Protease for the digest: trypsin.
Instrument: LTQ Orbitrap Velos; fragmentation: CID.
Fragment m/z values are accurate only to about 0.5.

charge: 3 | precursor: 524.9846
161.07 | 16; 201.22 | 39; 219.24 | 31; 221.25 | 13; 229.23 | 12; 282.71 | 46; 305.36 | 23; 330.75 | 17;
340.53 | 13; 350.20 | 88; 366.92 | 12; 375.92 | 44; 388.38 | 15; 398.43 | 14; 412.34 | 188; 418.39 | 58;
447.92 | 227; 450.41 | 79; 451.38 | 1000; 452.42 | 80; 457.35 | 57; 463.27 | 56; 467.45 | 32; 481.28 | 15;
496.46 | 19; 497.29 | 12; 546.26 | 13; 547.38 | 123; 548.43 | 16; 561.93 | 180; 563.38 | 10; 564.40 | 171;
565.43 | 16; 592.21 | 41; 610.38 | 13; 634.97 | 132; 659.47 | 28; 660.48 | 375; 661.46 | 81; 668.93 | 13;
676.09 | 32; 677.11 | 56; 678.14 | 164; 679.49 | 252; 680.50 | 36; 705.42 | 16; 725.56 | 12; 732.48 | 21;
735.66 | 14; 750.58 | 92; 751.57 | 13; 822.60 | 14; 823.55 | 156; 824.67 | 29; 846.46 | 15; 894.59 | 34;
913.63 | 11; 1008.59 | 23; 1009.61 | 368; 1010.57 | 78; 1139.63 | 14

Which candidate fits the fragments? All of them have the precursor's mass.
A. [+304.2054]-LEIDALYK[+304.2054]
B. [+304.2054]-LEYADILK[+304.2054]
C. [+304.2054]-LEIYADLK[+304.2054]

[+304.2054]-LEIYADLK[+304.2054], choice C. b and y ions matched in the spectrum: 7 for A, 7 for B and 15 for C.

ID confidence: 0.99
Fragment ions: y2^2 (282.71), y4^2 (375.92), b4^2 (412.34), b1 (418.39), b5^2 (447.92), y1 (451.38), y1 iso1 (452.42), y5^2 (457.35), b2 (547.38), b2 iso1 (548.43), b7^2 (561.93), y2 (564.40), y2 iso1 (565.43), b3 (660.48), y3 (679.49), y3 iso1 (680.50), y4-H2O (732.48), y4 (750.58), y4 iso1 (751.57), b4 (823.55), b4 iso1 (824.67), b5 (894.59), y5 (913.63), y6-H2O (1008.59), b6 (1009.61), b6 iso1 (1010.57)